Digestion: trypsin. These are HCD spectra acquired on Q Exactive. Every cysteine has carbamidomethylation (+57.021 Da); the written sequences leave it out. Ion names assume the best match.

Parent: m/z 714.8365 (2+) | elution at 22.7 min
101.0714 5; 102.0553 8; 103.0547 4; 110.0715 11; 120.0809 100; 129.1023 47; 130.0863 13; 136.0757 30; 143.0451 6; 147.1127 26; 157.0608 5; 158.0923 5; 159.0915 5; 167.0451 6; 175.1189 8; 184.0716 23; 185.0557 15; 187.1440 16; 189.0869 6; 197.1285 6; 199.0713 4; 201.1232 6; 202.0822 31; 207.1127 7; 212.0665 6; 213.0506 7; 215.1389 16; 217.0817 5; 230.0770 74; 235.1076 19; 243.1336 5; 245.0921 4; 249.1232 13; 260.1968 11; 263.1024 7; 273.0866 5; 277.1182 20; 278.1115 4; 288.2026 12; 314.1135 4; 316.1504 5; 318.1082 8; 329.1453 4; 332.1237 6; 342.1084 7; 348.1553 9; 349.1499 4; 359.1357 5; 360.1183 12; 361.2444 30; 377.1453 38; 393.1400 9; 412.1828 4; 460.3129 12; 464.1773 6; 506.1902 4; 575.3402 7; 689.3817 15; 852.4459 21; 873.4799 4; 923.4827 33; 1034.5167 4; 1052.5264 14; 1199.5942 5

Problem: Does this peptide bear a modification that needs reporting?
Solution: No modifications to list.

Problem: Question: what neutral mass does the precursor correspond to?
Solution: M = (m/z − 1.00728) × 2 = 1427.658 Da.

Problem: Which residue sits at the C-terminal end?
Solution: K (lysine).

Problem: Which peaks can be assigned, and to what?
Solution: 147.1127 y1 +K, 260.1968 y2 +L, 361.2444 y3 +T, 460.3129 y4 +V, 575.3402 y5 +D, 689.3817 y6 +N, 852.4459 y7 +Y, 923.4827 y8 +A, 1052.5264 y9 +E, 1199.5942 y10 +F, 230.0770 b2 +ND, 377.1453 b3 +F, 506.1902 b4 +E, 129.1023 y1-H2O, 130.0863 y1-NH3, 1034.5167 y9-H2O, 212.0665 b2-H2O, 213.0506 b2-NH3, 359.1357 b3-H2O, 360.1183 b3-NH3, 202.0822 a2, 349.1499 a3, 187.1440 internal TL-CO, 197.1285 internal TL-H2O, 201.1232 internal VT, 207.1127 internal AY-CO, 215.1389 internal TL, 235.1076 internal AY, 249.1232 internal FE-CO, 263.1024 internal DF, 277.1182 internal FE, 278.1115 internal YN, 316.1504 internal DVT, 329.1453 internal NDV, 348.1553 internal FEA, 393.1400 internal YND, 464.1773 internal AYND, 102.0553 Imm-E, 120.0809 Imm-F, 136.0757 Imm-Y

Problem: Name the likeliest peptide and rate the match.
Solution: NDFEAYNDVTLK, probability 0.99

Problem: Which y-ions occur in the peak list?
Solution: y1, y2, y3, y4, y5, y6, y7, y8, y9 and y10.

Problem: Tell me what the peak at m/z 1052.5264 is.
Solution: m/z 1052.5264 is identified as y9, representing the last 9 residues (EAYNDVTLK), charge 1+.